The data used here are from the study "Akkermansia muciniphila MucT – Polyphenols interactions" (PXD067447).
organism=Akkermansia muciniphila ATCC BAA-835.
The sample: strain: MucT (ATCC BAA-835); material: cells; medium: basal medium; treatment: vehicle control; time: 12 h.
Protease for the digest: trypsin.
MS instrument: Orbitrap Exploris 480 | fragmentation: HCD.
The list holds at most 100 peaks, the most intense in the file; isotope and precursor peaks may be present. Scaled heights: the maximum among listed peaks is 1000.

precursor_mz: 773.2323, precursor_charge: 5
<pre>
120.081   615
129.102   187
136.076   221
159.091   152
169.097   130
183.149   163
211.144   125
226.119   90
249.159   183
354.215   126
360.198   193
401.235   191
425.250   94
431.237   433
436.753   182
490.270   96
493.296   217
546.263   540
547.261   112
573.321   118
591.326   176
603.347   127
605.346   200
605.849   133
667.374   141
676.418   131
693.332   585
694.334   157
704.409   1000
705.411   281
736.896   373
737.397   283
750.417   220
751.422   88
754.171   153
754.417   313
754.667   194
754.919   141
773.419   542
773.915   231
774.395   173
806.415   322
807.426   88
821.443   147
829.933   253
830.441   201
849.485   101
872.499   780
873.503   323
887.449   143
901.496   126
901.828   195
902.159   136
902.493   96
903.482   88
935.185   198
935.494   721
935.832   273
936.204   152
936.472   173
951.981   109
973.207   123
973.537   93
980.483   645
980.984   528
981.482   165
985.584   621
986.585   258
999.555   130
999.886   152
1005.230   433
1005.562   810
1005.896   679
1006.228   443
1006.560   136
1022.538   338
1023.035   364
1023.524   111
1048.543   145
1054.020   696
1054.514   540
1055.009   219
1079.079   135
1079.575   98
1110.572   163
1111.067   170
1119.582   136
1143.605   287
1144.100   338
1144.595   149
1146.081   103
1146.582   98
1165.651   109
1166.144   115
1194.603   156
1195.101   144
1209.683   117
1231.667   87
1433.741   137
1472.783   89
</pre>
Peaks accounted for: 1209.683 [y11], 605.346 [y11++], 1165.651 [y21++], 901.496 [y25+++], 935.185 [y26+++], 1005.230 [y28+++], 603.347 [b6], 750.417 [b7], 849.485 [b8], 129.102 [y1-H2O], 829.933 [y15-NH3++], 249.159 [a2], 120.081 [imm. F], 136.076 [imm. Y], 605.849 [y11++ isotope], 751.422 [b7 isotope], 830.441 [y15-NH3++ isotope], 901.828 [y25+++ isotope], 902.159 [y25+++ 2nd isotope], 902.493 [y25+++ 3rd isotope], 1005.562 [y28+++ isotope], 1005.896 [y28+++ 2nd isotope], 1006.228 [y28+++ 3rd isotope], 1166.144 [y21++ isotope]
Peptide call: IYGGLVFVPLTGALMGEINKLSKNHPPLNLVEATQK, fairly confident
Mods: none; Monoisotopic mass: 3861.1227 Da; Precursor error: +0.6 ppm; Cleavages seen: 7 of 35; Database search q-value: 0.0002; From protein: Trypsin-like protein serine protease typically periplasmic contain C-terminal PDZ domain-like protein (Amuc_0670, B2UPX2); Precursor neutral mass: 3861.125 Da; Residues the ladder does not order: I1-V6, P9-L10, G12-M15, G16-H25, P26-K36
Another precursor seems to contribute: RVYATLPAIFGEDWPQKALELFDAGGAR [z=4] - 360.198 [y4], 431.237 [y5], 546.263 [y6], 591.326 [b5], 693.332 [y7], 704.409 [b6], 806.415 [y8], 872.499 [b8], 985.584 [b9], 1048.543 [y10], 1119.582 [y11], 1433.741 [b13], 1472.783 [y14]